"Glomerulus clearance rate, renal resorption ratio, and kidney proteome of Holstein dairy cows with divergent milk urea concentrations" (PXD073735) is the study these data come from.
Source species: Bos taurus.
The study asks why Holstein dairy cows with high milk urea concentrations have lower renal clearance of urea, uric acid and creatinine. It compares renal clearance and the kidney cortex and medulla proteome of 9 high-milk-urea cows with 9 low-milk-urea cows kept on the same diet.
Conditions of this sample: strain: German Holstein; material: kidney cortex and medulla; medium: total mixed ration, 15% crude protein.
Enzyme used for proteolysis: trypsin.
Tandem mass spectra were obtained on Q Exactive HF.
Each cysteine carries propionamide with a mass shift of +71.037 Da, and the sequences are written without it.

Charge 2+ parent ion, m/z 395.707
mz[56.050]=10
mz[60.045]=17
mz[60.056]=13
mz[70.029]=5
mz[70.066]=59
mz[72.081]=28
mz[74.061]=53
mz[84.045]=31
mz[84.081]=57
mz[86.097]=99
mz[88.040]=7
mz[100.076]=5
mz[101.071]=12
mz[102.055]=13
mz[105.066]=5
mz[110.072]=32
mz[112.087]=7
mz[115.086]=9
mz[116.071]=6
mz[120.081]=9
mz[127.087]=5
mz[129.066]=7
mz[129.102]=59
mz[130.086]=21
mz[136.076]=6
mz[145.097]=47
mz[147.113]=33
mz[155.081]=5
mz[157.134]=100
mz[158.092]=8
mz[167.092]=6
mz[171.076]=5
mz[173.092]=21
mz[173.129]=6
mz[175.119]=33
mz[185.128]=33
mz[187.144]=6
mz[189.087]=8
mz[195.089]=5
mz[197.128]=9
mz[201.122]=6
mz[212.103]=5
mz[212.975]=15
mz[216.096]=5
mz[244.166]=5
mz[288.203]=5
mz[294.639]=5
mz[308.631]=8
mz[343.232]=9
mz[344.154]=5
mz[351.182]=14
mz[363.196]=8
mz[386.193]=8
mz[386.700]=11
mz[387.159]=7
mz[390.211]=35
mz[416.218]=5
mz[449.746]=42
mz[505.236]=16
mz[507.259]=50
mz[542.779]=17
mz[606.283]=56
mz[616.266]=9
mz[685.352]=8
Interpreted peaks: 175.119 (y1 +R), 390.211 (y3 +SQ), 505.236 (y4 +D), 606.283 (y5 +T), 185.128 (b2 +AL), 158.092 (y1-NH3), 294.639 (y5-H2O++), 351.182 (y6-H2O++), 157.134 (a2), 386.700 (prec-H2O++), 60.045 (imm S), 74.061 (imm T), 84.045 (imm Q-NH3), 86.097 (imm L/I), 88.040 (imm D), 101.071 (imm Q), 112.087 (imm R-NH3)
Peptide call: ALTDSQR
Certainty: very likely, 90%
Also possible: none in contention
Calculated mass: 789.3981 Da
Share of listed intensity explained: 43%
Cleavages seen: 4 of 6
Precursor neutral mass: 789.399 Da